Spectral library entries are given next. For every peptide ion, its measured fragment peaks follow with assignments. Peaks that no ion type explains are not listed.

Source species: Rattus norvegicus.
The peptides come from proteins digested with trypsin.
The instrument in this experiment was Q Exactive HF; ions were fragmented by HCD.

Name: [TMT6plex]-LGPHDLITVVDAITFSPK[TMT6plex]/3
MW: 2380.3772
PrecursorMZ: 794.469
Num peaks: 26
120.081 12 imm(F)
201.123 5 int(TV)
230.171 16 intact tag
343.253 4 b1
375.212 30 b5++
376.276 37 y1
431.754 43 b6++
473.330 100 y2
488.296 29 b7++
529.814 88 b8-H2O++
538.820 34 b8++
560.361 50 y3
579.350 37 b9-H2O++
588.355 14 b9++
634.381 6 b4
637.890 11 b10++
695.403 68 b11++
707.432 45 y4
730.922 24 b12++
749.421 10 b5
808.479 57 y5
828.981 8 b14-H2O++
862.499 9 b6
921.564 15 y6
975.582 15 b7
1107.628 10 y8
Estimated probability: 99%

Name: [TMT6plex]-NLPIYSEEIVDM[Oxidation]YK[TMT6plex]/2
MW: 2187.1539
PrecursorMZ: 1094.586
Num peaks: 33
230.170 30 intact tag
316.220 4 a1
344.214 42 b1
376.276 19 y1
429.303 21 a2
457.298 56 b2
539.340 7 y2
554.351 3 b3
622.377 17 y3-CH4SO
639.437 3 a4
667.435 13 b4
686.375 12 y3
737.403 7 y4-CH4SO
801.399 4 y4
802.501 3 a5
830.502 8 b5
836.470 5 y5-CH4SO
900.479 4 y5
917.529 3 b6
949.559 3 y6-CH4SO
1046.568 5 b7
1062.588 100 prec-CH4SO++
1085.590 8 prec-H2O++
1086.070 20 prec-NH3++
1175.616 6 b8
1288.708 5 b9
1294.666 4 y9-CH4SO
1358.682 4 y9
1457.745 5 y10-CH4SO
1502.800 9 b11
1521.740 3 y10
1667.875 13 y12-CH4SO
1731.872 9 y12
Estimated probability: 99%

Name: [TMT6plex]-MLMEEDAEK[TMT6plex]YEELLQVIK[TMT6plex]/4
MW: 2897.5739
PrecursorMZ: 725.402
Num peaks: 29
101.072 10 imm(Q)
102.056 12 imm(E)
136.076 14 imm(Y)
230.171 19 intact tag
242.150 9 int(LQ)
245.077 6 int(ED)
259.094 5 int(EE)
293.113 6 int(YE)
376.276 75 y1
422.156 7 int(YEE)
474.296 6 b2
487.311 4 int(EK[TMT6plex])
489.361 100 y2
588.429 46 y3
605.339 12 b3
699.470 12 y4-NH3
716.493 29 y4
734.386 13 b4
759.390 6 b9-H2O++
768.399 36 b9++
779.413 8 int(EK[TMT6plex]YE)
849.927 11 b10++
863.425 5 b5
914.459 15 b11++
978.462 19 b6
978.975 57 b12++
1035.514 54 b13++
1092.056 12 b14++
1156.082 7 b15++
Estimated probability: 99%

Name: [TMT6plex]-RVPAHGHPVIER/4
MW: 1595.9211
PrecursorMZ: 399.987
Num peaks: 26
110.072 100 imm(H)
112.087 9 imm(R-NH3)
157.109 3 y1-H2O
158.093 6 y1-NH3
169.134 42 int(VP-CO)
175.119 44 y1
193.639 4 b1++
197.129 16 int(VP)
230.171 19 intact tag
286.151 3 y2-H2O
287.136 5 y2-NH3
304.160 8 y2
307.188 42 y5++
395.748 15 b5++
417.247 71 y3
424.260 25 b6++
468.312 5 b2-NH3
484.274 3 b7-NH3++
492.788 42 b7++
516.315 48 y4
613.368 38 y5
653.429 3 b4
790.495 4 b5
819.520 4 a6
830.480 5 b6-NH3
847.507 14 b6
Estimated probability: 99%

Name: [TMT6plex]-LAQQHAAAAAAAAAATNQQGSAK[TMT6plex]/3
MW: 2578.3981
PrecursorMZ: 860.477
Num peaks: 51
110.072 6 imm(H)
230.170 10 intact tag
285.157 5 int(AAAA)
315.169 10 int(AAAT)
376.276 33 y1
404.237 18 b5++
439.756 28 b6++
447.314 19 y2
475.275 43 b7++
510.793 67 b8++
534.345 16 y3
546.312 66 b9++
581.831 100 b10++
591.367 69 y4
617.350 96 b11++
652.869 79 b12++
670.411 11 b4
688.388 65 b13++
702.403 11 y5-NH3
719.426 34 y5
723.907 30 b14++
759.423 6 b15++
759.927 8 b15++ M+1
800.944 4 b16-H2O++
801.444 5 b16-H2O++ M+1
807.466 11 b5
830.461 10 y6-NH3
847.486 16 y6
878.504 8 b6
931.000 6 b18++
944.503 5 y7-NH3
949.540 8 b7
961.526 33 y7
1020.579 7 b8
1045.546 9 y8-NH3
1062.577 42 y8
1091.615 9 b9
1115.603 5 y9-H2O
1116.592 11 y9-NH3
1133.610 35 y9
1162.642 9 b10
1187.618 7 y10-NH3
1204.646 23 y10
1233.680 7 b11
1275.689 15 y11
1304.732 9 b12
1346.718 9 y12
1375.770 9 b13
1417.747 6 y13
1446.814 8 b14
1517.842 5 b15
Estimated probability: 99%

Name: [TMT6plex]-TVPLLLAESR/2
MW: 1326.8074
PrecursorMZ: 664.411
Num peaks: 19
112.088 10 imm(R-NH3)
158.093 14 y1-NH3
175.119 78 y1
230.171 100 intact tag
245.126 12 y2-NH3
262.151 75 y2
303.225 9 a1
331.218 45 b1
402.293 21 a2
412.278 8 b2-H2O
430.287 54 b2
640.423 19 b4
655.407 15 prec-H2O++
753.512 29 b5
866.593 14 b6
898.535 74 y8
937.630 11 b7
997.608 16 y9
1066.672 16 b8
Estimated probability: 99%